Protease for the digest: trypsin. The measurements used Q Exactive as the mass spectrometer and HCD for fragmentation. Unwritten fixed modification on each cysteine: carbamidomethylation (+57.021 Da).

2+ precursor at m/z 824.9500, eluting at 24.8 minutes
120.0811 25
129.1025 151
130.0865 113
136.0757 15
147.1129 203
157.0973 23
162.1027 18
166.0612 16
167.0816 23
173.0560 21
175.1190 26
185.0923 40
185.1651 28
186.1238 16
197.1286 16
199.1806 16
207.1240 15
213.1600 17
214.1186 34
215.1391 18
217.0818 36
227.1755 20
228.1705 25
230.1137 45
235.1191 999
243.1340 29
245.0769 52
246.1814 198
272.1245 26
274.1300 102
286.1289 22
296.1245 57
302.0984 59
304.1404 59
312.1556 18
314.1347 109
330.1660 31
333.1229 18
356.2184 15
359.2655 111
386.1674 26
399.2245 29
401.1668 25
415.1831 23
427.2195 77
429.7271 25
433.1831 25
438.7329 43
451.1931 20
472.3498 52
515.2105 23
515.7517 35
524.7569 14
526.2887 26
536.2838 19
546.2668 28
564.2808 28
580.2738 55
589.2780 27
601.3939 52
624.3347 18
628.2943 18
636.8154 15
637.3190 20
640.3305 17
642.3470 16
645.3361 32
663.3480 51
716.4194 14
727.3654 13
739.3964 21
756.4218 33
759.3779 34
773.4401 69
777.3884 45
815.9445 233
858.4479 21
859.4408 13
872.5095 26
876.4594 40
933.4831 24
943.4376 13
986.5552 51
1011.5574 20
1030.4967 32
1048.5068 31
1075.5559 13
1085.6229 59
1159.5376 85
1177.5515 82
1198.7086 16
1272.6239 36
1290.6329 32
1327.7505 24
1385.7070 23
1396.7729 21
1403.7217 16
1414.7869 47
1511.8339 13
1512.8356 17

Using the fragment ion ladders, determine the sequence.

Since the precursor at m/z 824.9500 has charge 2+, its neutral mass is 1647.885 Da.

y-ion ladder, read starting at the C-terminus, from H2O plus a proton (19.018):
y1 147.1129: +128.0951 = K
y2 246.1814: +99.0685 = V
y3 359.2655: +113.0841 = L/I
y4 472.3498: +113.0843 = L/I
y5 601.3939: +129.0441 = E
y6 716.4194: +115.0255 = D
y7 773.4401: +57.0207 = G
y8 872.5095: +99.0694 = V
y9 986.5552: +114.0457 = N
y10 1085.6229: +99.0677 = V
y11 1198.7086: +113.0857 = L/I
y12 1327.7505: +129.0419 = E
y13 1414.7869: +87.0364 = S
y14 1511.8339: +97.0470 = P
The gap from the last y ion to the whole peptide (MH+) is 137.06, which corresponds to H

Series: b; read from: N-terminus; start: a proton (1.007):
b2 235.1191: +234.1118 = perhaps A + Y, or F + S, or H + P (order unknown)
b4 451.1931: +216.0740 = perhaps D + T, or E + S (order unknown)
b5 564.2808: +113.0877 = L/I
b6 663.3480: +99.0672 = V
b7 777.3884: +114.0404 = N
b8 876.4594: +99.0710 = V
b9 933.4831: +57.0237 = G
b10 1048.5068: +115.0237 = D
b11 1177.5515: +129.0447 = E
b12 1290.6329: +113.0814 = L/I
b13 1403.7217: +113.0888 = L/I
Taking water and the last b ion from MH+ leaves 227.16 = perhaps K + V (order unknown)

Spectrum assigned to HPSEIVNVGDEILVK (calc. 1647.883 Da). Telling L from I takes more than these masses.

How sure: high, 99%
Matched peaks:
147.1129  y1
246.1814  y2
359.2655  y3
472.3498  y4
601.3939  y5
716.4194  y6
773.4401  y7
872.5095  y8
986.5552  y9
1085.6229  y10
1198.7086  y11
1327.7505  y12
1414.7869  y13
1511.8339  y14
756.4218  y14²⁺
235.1191  b2
451.1931  b4
564.2808  b5
663.3480  b6
777.3884  b7
876.4594  b8
438.7329  b8²⁺
933.4831  b9
1048.5068  b10
524.7569  b10²⁺
1177.5515  b11
589.2780  b11²⁺
1290.6329  b12
1403.7217  b13
129.1025  y1-H2O
130.0865  y1-NH3
228.1705  y2-H2O
1396.7729  y13-H2O
304.1404  b3-H2O
433.1831  b4-H2O
546.2668  b5-H2O
645.3361  b6-H2O
759.3779  b7-H2O
858.4479  b8-H2O
429.7271  b8-H2O²⁺
1030.4967  b10-H2O
515.7517  b10-H2O²⁺
1159.5376  b11-H2O
580.2738  b11-H2O²⁺
1272.6239  b12-H2O
636.8154  b12-H2O²⁺
1385.7070  b13-H2O
207.1240  a2
536.2838  a5
815.9445  precursor-H2O²⁺
157.0973  int(VG)
167.0816  int(PS-H2O)
173.0560  int(GD)
185.0923  int(PS)
185.1651  int(IV-CO)
186.1238  int(VN-CO)
199.1806  int(IL-CO)
213.1600  int(IV)
214.1186  int(VN)
215.1391  int(EI-CO)
217.0818  int(SE)
227.1755  int(IL)
243.1340  int(EI)
245.0769  int(DE)
272.1245  int(VGD)
296.1245  int(PSE-H2O)
302.0984  int(GDE)
312.1556  int(SEI-H2O)
314.1347  int(PSE)
330.1660  int(SEI)
356.2184  int(EIL)
386.1674  int(NVGD)
401.1668  int(VGDE)
415.1831  int(GDEI)
427.2195  int(PSEI)
526.2887  int(PSEIV)
640.3305  int(PSEIVN)
637.3190  b12-H2O²⁺ 13C
1512.8356  y14 13C